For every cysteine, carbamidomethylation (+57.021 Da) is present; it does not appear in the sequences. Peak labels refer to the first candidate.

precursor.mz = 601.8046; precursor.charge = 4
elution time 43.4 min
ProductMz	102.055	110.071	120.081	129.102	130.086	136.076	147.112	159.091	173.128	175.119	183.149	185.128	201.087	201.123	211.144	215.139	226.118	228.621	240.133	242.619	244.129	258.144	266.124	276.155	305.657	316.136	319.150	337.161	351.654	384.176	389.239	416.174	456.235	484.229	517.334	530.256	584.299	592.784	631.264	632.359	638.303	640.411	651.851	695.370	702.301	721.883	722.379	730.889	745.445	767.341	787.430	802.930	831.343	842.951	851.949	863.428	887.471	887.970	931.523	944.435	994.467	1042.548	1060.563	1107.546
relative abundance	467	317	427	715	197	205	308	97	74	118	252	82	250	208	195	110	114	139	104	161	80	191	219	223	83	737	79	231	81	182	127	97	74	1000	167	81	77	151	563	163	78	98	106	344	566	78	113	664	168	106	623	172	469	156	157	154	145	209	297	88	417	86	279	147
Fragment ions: {"immonium E": 102.055, "immonium H": 110.071, "immonium F": 120.081, "y1-H2O": 129.102, "y1-NH3": 130.086, "y1": 147.112, "immonium W": 159.091, "internal LA": 185.128, "internal AE": 201.087, "b4++": 242.619, "internal DK": 244.129, "y2-H2O": 258.144, "b2": 266.124, "y2": 276.155, "b5++": 316.136, "b3-H2O": 319.150, "b3": 337.161, "b6++": 351.654, "y3": 389.239, "b7++": 416.174, "a4": 456.235, "b4": 484.229, "y4": 517.334, "b5": 631.264, "y5": 632.359, "b6-CH4SO": 638.303, "y10++": 651.851, "y11++": 695.370, "b6": 702.301, "y12-H2O++": 721.883, "y12-NH3++": 722.379, "y12++": 730.889, "y6": 745.445, "b7-CH4SO": 767.341, "y13++": 787.430, "b7": 831.343, "y14-H2O++": 842.951, "y14++": 851.949, "y15++": 887.471, "y15++ isotope": 887.970, "y7": 931.523, "b8": 944.435, "y8-H2O": 1042.548, "y8": 1060.563}
Proposed peptide: HQAFM(ox)AELASNKEWLDKIEK [very high]
Mods: oxidation on M5
Chemical formula: C107H166N28O33S
Error: +0.0 ppm
Share of listed intensity explained: 79%
Backbone bonds with an ion: 17 of 19
From protein: Spectrin beta chain, non-erythrocytic 1 (SPTBN1, Q01082)
Location: 1316-1335
Organism: Homo sapiens

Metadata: Biological source: Homo sapiens. Conditions of this sample: material: right atrium biopsy; clinical group: mitral valve regurgitation; fraction: 3. Protein digestion was performed with trypsin. Setup: Q Exactive, HCD.